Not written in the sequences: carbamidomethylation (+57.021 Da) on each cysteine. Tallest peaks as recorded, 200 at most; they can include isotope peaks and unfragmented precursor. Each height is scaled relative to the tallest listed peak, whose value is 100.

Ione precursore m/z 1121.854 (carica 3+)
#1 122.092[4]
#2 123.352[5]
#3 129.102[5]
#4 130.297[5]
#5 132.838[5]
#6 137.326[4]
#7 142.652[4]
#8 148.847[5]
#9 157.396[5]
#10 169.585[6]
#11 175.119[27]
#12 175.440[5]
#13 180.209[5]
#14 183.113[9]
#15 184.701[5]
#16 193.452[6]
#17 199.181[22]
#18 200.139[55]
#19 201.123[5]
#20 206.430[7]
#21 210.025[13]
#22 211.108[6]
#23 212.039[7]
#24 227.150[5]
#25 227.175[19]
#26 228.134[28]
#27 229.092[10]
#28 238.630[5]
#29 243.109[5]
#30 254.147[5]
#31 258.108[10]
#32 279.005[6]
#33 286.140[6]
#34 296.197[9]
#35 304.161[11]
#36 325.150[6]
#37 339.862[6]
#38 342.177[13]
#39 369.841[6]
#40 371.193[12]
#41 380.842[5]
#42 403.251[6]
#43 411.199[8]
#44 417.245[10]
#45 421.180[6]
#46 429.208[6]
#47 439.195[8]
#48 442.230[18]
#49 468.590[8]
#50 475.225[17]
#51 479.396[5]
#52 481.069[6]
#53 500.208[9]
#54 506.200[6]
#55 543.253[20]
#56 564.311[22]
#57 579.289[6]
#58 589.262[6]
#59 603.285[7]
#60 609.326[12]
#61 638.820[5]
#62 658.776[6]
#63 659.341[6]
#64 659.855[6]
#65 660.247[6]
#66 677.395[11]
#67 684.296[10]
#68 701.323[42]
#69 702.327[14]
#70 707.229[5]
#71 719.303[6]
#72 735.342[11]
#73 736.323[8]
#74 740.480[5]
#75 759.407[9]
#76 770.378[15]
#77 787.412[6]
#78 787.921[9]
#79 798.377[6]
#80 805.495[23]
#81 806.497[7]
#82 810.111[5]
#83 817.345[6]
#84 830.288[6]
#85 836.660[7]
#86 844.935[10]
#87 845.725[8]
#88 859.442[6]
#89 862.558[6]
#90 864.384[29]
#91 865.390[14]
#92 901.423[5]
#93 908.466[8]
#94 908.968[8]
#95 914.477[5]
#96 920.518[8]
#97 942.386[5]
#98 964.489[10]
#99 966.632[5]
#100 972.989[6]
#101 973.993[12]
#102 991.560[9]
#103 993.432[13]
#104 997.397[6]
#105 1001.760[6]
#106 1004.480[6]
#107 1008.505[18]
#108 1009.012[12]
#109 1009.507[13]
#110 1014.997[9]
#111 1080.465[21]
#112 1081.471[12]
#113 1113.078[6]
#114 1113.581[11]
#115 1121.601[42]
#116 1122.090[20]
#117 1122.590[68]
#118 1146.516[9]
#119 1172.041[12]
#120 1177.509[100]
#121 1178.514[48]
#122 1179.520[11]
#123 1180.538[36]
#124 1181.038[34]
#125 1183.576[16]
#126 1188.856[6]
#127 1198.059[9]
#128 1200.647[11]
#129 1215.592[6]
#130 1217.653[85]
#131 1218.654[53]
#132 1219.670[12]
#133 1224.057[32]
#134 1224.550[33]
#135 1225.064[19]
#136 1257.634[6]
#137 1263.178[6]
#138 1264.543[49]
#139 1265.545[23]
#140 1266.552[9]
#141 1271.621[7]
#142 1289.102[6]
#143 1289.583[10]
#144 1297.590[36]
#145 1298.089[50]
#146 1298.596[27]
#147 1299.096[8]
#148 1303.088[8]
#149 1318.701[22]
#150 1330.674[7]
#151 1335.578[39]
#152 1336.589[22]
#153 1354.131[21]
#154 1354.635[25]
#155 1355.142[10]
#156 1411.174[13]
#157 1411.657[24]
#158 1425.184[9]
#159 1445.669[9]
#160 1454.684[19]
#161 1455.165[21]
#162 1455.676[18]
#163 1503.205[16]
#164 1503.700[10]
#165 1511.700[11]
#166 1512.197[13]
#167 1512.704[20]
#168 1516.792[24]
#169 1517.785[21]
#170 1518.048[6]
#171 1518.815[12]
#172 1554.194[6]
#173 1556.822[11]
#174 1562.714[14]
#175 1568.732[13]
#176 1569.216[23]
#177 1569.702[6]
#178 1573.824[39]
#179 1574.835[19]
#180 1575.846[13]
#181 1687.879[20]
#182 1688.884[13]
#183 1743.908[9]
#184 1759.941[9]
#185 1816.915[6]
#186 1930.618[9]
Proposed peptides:
1. NLNNSNLFSPVNRDSENLASPSEYPENGER	secure, 99%
PTMs: none; Elemental formula: C140H215N43O54; Intensity explained: 44%; From protein: Nuclear pore complex protein Nup98-Nup96 (NUP98, P52948); Location: 604-633; Organism: Homo sapiens; Measured neutral mass: 3362.540 Da
Fragment assignments:
175.12 y1
304.16 y2
475.23 y4
701.32 y6
864.38 y7
993.43 y8
1080.47 y9
1177.51 y10
589.26 y10++
1264.54 y11
1335.58 y12
1562.71 y14
1180.54 y21++
1224.06 y22++
1297.59 y23++
1354.13 y24++
1454.68 y26++
1511.70 y27++
1568.73 y28++
228.13 b2
342.18 b3
543.25 b5
770.38 b7
1004.48 b9
901.42 b16++
1015.00 b18++
684.30 y6-NH3
1172.04 y21-NH3++
1445.67 y26-H2O++
211.11 b2-NH3
325.15 b3-NH3
439.20 b4-NH3
1183.58 b11-NH3
200.14 a2
229.09 int NN
429.21 int LNNS
702.33 y6 M+1
865.39 y7 M+1
1081.47 y9 M+1
1178.51 y10 M+1
1179.52 y10 M+2
1181.04 y21++ M+1
1224.55 y22++ M+1
1265.55 y11 M+1
1266.55 y11 M+2
1298.09 y23++ M+1
1298.60 y23++ M+2
1299.10 y23++ M+3
1336.59 y12 M+1
1354.64 y24++ M+1
1355.14 y24++ M+2
1512.20 y27++ M+1
1512.70 y27++ M+2

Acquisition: Species sampled: Homo sapiens. Sample conditions: clinical group: histologically normal; time: fetal; material: ovary; extract: basic reversed-phase peptide fractionation; method: basic reversed-phase fractionation, LTQ Orbitrap Elite; fraction: 09. Cleavage enzyme: trypsin. Fragmentation used: HCD.